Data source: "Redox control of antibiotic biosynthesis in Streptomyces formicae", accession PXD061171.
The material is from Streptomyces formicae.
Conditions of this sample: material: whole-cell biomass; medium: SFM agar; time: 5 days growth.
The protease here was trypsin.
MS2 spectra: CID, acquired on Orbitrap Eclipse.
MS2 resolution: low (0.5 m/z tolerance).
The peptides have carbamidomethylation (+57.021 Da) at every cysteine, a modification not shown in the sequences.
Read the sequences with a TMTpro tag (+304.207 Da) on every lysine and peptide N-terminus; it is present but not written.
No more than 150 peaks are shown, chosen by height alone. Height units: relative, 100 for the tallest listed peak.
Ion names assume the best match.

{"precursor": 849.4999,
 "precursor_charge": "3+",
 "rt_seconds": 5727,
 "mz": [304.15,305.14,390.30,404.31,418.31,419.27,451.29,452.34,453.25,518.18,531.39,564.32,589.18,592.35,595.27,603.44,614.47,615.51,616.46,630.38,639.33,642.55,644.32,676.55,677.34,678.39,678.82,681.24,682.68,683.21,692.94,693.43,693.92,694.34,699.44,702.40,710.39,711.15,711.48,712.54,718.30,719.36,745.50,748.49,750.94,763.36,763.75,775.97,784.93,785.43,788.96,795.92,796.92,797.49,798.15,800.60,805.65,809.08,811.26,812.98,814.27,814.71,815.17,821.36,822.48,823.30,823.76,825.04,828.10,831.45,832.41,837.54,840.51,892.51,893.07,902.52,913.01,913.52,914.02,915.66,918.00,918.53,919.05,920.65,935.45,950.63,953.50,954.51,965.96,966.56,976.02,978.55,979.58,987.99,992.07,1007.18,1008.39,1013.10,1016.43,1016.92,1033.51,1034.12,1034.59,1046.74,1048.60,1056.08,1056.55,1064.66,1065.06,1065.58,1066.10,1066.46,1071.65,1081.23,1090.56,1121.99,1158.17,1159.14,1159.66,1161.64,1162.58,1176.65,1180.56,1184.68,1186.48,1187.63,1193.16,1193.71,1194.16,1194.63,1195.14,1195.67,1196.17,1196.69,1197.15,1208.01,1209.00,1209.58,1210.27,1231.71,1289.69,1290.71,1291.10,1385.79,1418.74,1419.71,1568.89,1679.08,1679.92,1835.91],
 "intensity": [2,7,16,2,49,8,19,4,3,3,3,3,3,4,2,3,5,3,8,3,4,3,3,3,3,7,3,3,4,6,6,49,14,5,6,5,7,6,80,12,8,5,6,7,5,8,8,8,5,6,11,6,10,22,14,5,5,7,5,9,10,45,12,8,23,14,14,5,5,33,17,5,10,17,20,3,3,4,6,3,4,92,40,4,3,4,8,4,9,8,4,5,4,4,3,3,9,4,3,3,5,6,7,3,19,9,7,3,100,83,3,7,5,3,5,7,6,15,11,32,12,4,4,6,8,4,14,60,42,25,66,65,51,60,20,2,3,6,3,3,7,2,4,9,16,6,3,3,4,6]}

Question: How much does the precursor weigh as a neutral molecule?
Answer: The calculation (m/z − 1.00728) × 3 returns 2545.478 Da.

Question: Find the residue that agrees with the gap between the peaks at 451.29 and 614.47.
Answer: Between the peaks lies a gap of 163.18, matching tyrosine (Y), for which the residue mass is 163.06.

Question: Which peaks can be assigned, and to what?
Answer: 451.29 y1, 614.47 y2, 711.48 y3, 840.51 y4, 953.50 y5, 1385.79 y6, 693.92 y6^2, 750.94 y7^2, 892.51 y9^2, 965.96 y10^2, 1065.06 y12^2, 418.31 b1, 616.46 b3, 763.36 b4, 1046.74 b6, 1161.64 b7, 797.49 b8^2, 1835.91 b10, 918.53 b10^2, 1048.60 b12^2, 822.48 y4-18, 1056.08 y12-18^2, 745.50 b4-18, 390.30 a1, 788.96 b8-17^2 or b8-18^2, 419.27 b1 13C, 452.34 y1 13C, 712.54 y3 13C, 823.30 y4-18 13C, 954.51 y5 13C, 1162.58 b7 13C

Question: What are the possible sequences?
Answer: {"LPTFPWDKLEPYK": 0.99}

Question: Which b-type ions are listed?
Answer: b1, b3, b4, b6, b7, b8, b10 and b12.

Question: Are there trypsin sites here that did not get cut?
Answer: Yes: after K8 (1 in all).

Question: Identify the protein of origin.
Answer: N-succinyl-L,L-diaminopimelate aminotransferase alternative (KY5_5242, A0A291QEM9), residues 8 to 20.

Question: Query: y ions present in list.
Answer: y1, y2, y3, y4, y5, y6, y7, y9, y10 and y12.